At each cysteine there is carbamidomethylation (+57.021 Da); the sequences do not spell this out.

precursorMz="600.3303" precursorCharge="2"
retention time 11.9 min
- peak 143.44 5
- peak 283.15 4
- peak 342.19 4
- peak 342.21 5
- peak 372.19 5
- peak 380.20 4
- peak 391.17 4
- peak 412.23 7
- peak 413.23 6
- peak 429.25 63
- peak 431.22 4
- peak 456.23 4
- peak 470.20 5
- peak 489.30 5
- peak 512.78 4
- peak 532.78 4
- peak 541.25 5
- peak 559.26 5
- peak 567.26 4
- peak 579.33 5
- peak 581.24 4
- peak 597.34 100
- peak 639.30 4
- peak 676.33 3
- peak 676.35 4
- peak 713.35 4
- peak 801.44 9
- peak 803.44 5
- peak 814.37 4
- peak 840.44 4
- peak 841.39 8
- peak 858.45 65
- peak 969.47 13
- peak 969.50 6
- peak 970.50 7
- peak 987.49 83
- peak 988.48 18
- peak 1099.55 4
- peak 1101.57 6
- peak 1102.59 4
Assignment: VIEGGFPAPNAK
Assignment confidence: fairly confident, 90%
Modified residues: none
Formula: C55H86N14O16
Matched intensity: 68%
Bonds covered: 5 of 11
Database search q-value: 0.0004
Measured neutral mass: 1198.646 Da
Stretches of unproven order: V1-I2, G5-F6, P7-A8, P9-K12
Annotation: b3 at 342.21, y4-NH3 at 412.23, y4 at 429.25, y6 at 597.34, y8 at 801.44, y9 at 858.45, y10-H2O at 969.47, y10 at 987.49

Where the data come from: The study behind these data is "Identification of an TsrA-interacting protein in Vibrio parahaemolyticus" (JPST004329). The study asks how the small protein TsrA represses the type III secretion system 2 regulator VtrB in Vibrio parahaemolyticus. His-tagged TsrA on Ni-NTA beads was incubated with bacterial lysate, and a co-purifying band of about 17 kDa was cut from an SDS-PAGE gel and identified by LC-MS/MS. The sample: organism: Vibrio parahaemolyticus; strain: RIMD2210633. Digestion of the proteins employed trypsin.